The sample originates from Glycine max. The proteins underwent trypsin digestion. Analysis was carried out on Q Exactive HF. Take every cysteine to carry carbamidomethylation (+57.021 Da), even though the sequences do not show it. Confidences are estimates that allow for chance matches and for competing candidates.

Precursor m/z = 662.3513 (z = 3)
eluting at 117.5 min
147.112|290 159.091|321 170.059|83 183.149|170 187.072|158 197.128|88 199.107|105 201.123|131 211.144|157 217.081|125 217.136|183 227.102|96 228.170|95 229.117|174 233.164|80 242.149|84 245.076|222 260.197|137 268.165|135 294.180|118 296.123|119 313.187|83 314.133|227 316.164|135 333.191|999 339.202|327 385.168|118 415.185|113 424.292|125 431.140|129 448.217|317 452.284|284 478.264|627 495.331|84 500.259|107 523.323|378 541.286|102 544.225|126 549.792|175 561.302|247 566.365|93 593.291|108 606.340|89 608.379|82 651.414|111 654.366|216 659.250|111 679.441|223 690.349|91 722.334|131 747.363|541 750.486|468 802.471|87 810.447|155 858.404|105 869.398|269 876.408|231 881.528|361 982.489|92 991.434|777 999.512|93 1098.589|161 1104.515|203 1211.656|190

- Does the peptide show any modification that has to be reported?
  Negative.

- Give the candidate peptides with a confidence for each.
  {"VKPLGALAMIDEGELDWK": 0.99}

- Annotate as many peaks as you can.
  147.11 → y1
333.19 → y2
448.22 → y3
561.30 → y4
690.35 → y5
747.36 → y6
876.41 → y7
991.43 → y8
1104.52 → y9
228.17 → b2
495.33 → b5
566.37 → b6
750.49 → b8
881.53 → b9
316.16 → y2-NH3
858.40 → y7-H2O
211.14 → b2-NH3
187.07 → EG internal
201.12 → ID-CO internal
217.08 → DE-CO internal
229.12 → ID internal
242.15 → LGA internal
245.08 → DE internal
268.17 → PLG internal
313.19 → GALA internal
339.20 → PLGA internal
415.19 → IDEG internal
431.14 → DEGE internal
452.28 → PLGAL internal
523.32 → PLGALA internal
159.09 → imm W

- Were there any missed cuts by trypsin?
  No missed sites.

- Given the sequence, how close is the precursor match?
  By calculation the m/z is 662.3519, which means an error of -0.9 ppm.

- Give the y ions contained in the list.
  y1, y2, y3, y4, y5, y6, y7, y8 and y9.